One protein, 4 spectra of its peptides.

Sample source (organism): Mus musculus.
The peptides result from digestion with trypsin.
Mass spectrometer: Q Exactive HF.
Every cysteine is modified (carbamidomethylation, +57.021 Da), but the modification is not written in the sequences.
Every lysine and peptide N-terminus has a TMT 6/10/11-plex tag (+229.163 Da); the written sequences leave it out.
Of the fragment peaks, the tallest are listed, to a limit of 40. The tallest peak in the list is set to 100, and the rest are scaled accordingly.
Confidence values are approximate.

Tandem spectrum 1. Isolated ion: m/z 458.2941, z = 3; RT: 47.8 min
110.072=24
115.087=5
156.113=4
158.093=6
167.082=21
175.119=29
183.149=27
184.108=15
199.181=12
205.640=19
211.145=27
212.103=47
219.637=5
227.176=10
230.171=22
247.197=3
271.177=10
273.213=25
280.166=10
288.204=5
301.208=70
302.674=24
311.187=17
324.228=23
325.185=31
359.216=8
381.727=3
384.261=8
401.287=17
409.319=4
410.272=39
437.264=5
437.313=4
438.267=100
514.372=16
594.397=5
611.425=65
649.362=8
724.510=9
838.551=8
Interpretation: AHPNLPILIR
Assignment confidence: 99%
Explained peaks: 110.072 is immonium H, 158.093 is y1-NH3, 175.119 is y1, 183.149 is int(LP-CO), 184.108 is int(PN-CO), 199.181 is int(IL-CO), 211.145 is int(LP), 212.103 is int(PN), 219.637 is b2 2+, 227.176 is int(IL), 230.171 is whole tag, 271.177 is y2-NH3, 273.213 is a1, 288.204 is y2, 301.208 is b1, 324.228 is int(LPI), 325.185 is b4 2+, 381.727 is b5 2+, 384.261 is y3-NH3, 401.287 is y3, 410.272 is a2, 437.313 is int(LPIL), 438.267 is b2, 514.372 is y4, 594.397 is y5-NH3, 611.425 is y5, 649.362 is b4, 724.510 is y6, 838.551 is y7

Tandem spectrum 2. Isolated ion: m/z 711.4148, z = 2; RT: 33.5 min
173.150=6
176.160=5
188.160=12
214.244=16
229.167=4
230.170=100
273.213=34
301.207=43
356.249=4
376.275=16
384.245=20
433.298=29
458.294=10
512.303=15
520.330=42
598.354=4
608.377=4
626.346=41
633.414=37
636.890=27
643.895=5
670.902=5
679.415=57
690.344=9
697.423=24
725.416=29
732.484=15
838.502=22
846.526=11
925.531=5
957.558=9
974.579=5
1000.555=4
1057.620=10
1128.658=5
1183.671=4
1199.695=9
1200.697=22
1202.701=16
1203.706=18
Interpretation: AM(ox)QNVLSGK
Assignment confidence: 99%
Explained peaks: 230.170 is whole tag, 273.213 is a1, 301.207 is b1, 376.275 is y1, 384.245 is b2-CH4SO, 433.298 is y2, 512.303 is b3-CH4SO, 520.330 is y3, 626.346 is b4-CH4SO, 633.414 is y4, 679.415 is precursor-CH4SO 2+, 690.344 is b4, 725.416 is b5-CH4SO, 732.484 is y5, 838.502 is b6-CH4SO, 846.526 is y6, 925.531 is b7-CH4SO, 957.558 is y7-NH3, 974.579 is y7, 1057.620 is y8-CH4SO

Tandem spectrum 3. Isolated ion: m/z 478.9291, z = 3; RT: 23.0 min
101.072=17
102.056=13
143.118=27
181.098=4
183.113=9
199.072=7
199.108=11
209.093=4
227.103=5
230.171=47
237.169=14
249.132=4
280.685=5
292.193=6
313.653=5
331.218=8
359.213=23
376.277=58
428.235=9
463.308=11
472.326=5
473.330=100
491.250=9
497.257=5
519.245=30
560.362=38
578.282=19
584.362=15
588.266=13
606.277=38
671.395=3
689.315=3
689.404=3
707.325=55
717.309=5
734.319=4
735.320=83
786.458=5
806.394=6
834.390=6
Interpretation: ECSEVQPK
Assignment confidence: 99%
Explained peaks: 101.072 is immonium Q, 102.056 is immonium E, 230.171 is whole tag, 237.169 is y2 2+, 331.218 is a1, 359.213 is b1, 376.277 is y1, 473.330 is y2, 491.250 is a2, 519.245 is b2, 578.282 is a3, 584.362 is y3-NH3, 588.266 is b3-H2O, 606.277 is b3, 707.325 is a4, 717.309 is b4-H2O, 735.320 is b4, 806.394 is a5, 834.390 is b5

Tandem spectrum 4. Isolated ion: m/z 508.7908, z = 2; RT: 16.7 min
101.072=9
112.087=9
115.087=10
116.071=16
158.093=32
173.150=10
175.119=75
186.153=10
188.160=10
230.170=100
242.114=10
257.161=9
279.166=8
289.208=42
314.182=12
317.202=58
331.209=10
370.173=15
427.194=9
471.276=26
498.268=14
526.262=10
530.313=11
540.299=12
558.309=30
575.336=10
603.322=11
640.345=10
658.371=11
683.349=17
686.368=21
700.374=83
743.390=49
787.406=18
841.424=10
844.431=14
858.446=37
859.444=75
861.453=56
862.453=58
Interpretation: SPGSQGVR
Assignment confidence: 99%
Explained peaks: 101.072 is immonium Q, 112.087 is immonium R-NH3, 158.093 is y1-NH3, 175.119 is y1, 230.170 is whole tag, 242.114 is int(PGS), 257.161 is y2-NH3, 289.208 is a1, 314.182 is y3-NH3, 317.202 is b1, 331.209 is y3, 370.173 is int(PGSQ), 427.194 is int(PGSQG), 471.276 is b3, 526.262 is int(PGSQGV), 530.313 is a4, 540.299 is b4-H2O, 558.309 is b4, 603.322 is y6, 658.371 is a5, 683.349 is y7-NH3, 686.368 is b5, 700.374 is y7, 743.390 is b6

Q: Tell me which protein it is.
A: NADH dehydrogenase [ubiquinone] 1 alpha subcomplex subunit 2 (Ndufa2, Q9CQ75).

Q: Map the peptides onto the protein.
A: SPGSQGVR (27-34), AHPNLPILIR (47-56), ECSEVQPK (57-64), AMQNVLSGK (90-98).

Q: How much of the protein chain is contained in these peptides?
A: A total of 35 of 99 residues (35%).